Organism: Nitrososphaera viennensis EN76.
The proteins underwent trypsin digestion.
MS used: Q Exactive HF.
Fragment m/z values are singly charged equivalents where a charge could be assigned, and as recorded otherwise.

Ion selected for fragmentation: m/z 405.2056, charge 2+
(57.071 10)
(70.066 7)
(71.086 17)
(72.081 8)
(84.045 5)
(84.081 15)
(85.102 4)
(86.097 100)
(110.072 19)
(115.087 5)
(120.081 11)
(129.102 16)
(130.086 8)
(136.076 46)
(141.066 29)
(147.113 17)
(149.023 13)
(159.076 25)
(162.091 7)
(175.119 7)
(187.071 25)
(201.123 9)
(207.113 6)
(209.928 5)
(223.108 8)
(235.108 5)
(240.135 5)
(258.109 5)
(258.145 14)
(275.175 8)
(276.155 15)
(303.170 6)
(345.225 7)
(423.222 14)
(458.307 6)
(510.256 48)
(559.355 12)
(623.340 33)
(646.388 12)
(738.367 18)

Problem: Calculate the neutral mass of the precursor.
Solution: Neutral mass: 808.397 Da; formula: (m/z − 1.00728) × 2.

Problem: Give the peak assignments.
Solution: 147.113 = y(1) +K, 276.155 = y(2) +E, 423.222 = y(3) +F, 510.256 = y(4) +S, 623.340 = y(5) +I, 738.367 = y(6) +D, 187.071 = b(2) +AD, 129.102 = y(1)-H2O, 130.086 = y(1)-NH3, 258.145 = y(2)-H2O, 303.170 = y(5)-H2O++, 159.076 = a(2), 201.123 = int. IS, 207.113 = int. SF-CO, 235.108 = int. SF, 84.045 = imm. E-H2O, 84.081 = imm. K-NH3, 86.097 = imm. L/I, 120.081 = imm. F

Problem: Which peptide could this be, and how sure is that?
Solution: ADISFEK (confident)